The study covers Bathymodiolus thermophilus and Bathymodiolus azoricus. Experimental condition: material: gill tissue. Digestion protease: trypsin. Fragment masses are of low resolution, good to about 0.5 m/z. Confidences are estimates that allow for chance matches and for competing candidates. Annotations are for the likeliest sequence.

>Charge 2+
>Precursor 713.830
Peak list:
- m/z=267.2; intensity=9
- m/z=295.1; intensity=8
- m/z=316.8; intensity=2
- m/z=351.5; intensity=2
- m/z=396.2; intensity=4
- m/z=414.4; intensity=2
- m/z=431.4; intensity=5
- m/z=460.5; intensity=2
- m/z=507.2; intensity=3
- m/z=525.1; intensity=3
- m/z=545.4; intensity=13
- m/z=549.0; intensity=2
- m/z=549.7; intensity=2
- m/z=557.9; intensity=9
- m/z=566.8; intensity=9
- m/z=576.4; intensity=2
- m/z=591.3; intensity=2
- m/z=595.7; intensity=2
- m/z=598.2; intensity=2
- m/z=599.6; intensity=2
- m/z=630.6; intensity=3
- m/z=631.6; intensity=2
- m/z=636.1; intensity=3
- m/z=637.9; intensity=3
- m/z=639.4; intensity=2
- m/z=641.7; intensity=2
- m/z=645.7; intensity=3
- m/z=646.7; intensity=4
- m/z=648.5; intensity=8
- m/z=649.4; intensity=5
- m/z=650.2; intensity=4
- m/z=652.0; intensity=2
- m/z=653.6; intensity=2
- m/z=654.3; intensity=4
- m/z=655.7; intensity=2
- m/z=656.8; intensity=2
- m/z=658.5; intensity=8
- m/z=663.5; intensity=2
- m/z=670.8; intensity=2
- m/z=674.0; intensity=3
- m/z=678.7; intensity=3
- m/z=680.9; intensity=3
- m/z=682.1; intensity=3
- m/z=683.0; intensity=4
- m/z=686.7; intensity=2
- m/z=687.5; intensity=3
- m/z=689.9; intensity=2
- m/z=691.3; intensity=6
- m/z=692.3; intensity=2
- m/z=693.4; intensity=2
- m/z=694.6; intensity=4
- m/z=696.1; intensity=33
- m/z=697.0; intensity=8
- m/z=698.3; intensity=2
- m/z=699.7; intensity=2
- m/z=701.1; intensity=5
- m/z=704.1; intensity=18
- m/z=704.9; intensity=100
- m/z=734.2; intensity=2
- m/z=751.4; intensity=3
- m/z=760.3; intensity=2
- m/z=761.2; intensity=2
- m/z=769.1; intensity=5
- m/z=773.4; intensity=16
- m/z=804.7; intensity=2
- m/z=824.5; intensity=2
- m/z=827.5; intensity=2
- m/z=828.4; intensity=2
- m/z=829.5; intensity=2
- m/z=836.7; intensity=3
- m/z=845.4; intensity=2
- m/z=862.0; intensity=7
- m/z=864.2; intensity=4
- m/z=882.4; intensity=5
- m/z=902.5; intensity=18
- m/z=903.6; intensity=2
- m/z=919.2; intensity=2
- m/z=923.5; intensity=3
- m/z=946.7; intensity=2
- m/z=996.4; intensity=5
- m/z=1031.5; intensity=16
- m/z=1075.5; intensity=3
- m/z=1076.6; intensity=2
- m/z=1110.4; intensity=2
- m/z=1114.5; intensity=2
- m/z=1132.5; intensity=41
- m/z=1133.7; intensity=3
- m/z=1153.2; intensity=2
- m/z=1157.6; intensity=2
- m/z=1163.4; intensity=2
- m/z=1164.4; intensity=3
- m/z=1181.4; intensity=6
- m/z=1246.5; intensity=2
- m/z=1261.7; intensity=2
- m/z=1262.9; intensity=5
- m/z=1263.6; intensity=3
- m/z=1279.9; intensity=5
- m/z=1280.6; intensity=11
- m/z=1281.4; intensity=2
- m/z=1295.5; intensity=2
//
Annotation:
| m/z | ion |
|---|---|
| 431.4 | y(4)+ |
| 545.4 | y(5)+ |
| 658.5 | y(6)+ |
| 773.4 | y(7)+ |
| 902.5 | y(8)+ |
| 1031.5 | y(9)+ |
| 1132.5 | y(10)+ |
| 566.8 | y(10)++ |
| 1295.5 | y(11)+ |
| 295.1 | b(2)+ |
| 396.2 | b(3)+ |
| 525.1 | b(4)+ |
| 654.3 | b(5)+ |
| 769.1 | b(6)+ |
| 882.4 | b(7)+ |
| 996.4 | b(8)+ |
| 1181.4 | b(10)+ |
| 1280.6 | b(11)+ |
| 557.9 | y(10)-H2O++ |
| 636.1 | b(5)-H2O+ |
| 751.4 | b(6)-H2O+ |
| 1163.4 | b(10)-H2O+ |
| 1164.4 | b(10)-NH3+ |
| 1263.6 | b(11)-NH3+ |
| 267.2 | a(2)+ |
| 704.9 | precursor-H2O++ |
| 903.6 | y(8)+ isotope |
| 1281.4 | b(11)+ isotope |
Possible identities:
1. MYTEEDLNNAVK (99%)
Mods: none; Formula: C60H95N15O23S; Theoretical neutral mass: 1425.6446 Da; Cleavages seen: 10 of 11; Neutral mass: 1425.645 Da